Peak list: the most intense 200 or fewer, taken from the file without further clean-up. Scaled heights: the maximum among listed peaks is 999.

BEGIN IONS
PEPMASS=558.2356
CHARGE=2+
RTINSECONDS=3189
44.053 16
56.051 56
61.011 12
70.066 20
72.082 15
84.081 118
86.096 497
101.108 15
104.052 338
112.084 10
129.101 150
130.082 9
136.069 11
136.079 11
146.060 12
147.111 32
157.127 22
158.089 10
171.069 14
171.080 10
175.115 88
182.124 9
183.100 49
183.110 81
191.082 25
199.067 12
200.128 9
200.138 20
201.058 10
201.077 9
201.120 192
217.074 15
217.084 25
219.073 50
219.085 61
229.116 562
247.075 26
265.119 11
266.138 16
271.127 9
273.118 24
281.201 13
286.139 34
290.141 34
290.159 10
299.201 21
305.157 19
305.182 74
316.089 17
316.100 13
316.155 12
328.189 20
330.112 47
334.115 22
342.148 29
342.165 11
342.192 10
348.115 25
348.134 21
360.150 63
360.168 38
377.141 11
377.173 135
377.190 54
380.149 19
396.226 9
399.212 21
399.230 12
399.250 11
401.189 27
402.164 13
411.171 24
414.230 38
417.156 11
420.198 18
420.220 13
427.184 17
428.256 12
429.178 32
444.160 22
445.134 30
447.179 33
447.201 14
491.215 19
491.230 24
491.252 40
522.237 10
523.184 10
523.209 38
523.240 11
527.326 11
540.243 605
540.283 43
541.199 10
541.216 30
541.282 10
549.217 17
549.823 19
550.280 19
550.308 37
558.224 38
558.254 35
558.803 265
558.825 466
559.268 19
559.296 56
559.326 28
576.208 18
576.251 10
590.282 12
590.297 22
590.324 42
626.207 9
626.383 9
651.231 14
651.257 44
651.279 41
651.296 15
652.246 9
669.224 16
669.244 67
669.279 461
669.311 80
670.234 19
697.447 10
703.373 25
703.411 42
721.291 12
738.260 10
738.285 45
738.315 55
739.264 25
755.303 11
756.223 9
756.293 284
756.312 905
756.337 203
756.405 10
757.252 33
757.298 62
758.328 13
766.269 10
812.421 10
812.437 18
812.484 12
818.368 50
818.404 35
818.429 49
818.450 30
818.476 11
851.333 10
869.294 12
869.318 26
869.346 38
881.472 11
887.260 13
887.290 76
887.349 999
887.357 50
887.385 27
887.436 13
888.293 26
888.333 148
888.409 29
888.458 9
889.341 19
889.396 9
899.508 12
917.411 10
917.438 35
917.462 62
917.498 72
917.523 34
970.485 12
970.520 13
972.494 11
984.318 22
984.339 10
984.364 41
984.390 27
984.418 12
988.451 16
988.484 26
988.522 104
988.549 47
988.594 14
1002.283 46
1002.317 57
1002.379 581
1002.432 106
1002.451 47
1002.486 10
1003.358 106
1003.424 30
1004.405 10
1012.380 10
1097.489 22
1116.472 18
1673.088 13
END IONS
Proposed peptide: LDMSEYSDR
Certainty: confident
Molecular formula: C45H70N12O19S
Cleavages seen: 8 of 8
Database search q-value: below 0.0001
Stretches of unproven order: none
Fragment matches: {"756.312": "y6+", "540.243": "y4+", "1002.379": "y8+", "229.116": "b2+", "86.096": "L/I immonium", "669.279": "y5+", "104.052": "M immonium", "201.120": "a2+", "377.173": "y3+", "175.115": "y1+", "360.150": "b3+", "738.315": "y6-H2O+", "887.357": "y7+", "330.112": "internal MSE-H2O", "984.364": "y8-H2O+", "651.279": "y5-H2O+", "558.224": "precursor++", "869.346": "y7-H2O+", "523.209": "y4-NH3+", "290.141": "y2+", "447.179": "b4+", "429.178": "b4-H2O+", "342.148": "b3-H2O+", "247.075": "internal DM", "348.115": "internal MSE", "739.264": "y6-NH3+", "217.084": "internal SE", "273.118": "y2-NH3+", "444.160": "y7++", "576.208": "b5+", "549.217": "precursor-H2O++", "199.067": "internal SE-H2O", "721.291": "b6-H2O+", "522.237": "y4-H2O+", "112.084": "R-NH3 immonium", "158.089": "y1-NH3+", "652.246": "y5-NH3+"}
Probably mixed in: KAVDLVADSAK, 2+, precursor 558.81. Ions: y1+ 147.111, b2+ 200.138, b3+ 299.201, y3+ 305.182, b4+ 414.230, y4+ 420.198, b6+ 626.383, b8+ 812.437, y8+ 818.429, y9+ 917.498, b10+ 970.520, y10+ 988.522

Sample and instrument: Conditions of this sample: organism: Lactobacillus reuteri; strain: ATCC 23272; material: cell pellet; time: 60 h growth; medium: MRS broth, anaerobic. Protease: trypsin. Mass spectrometer: TripleTOF 5600.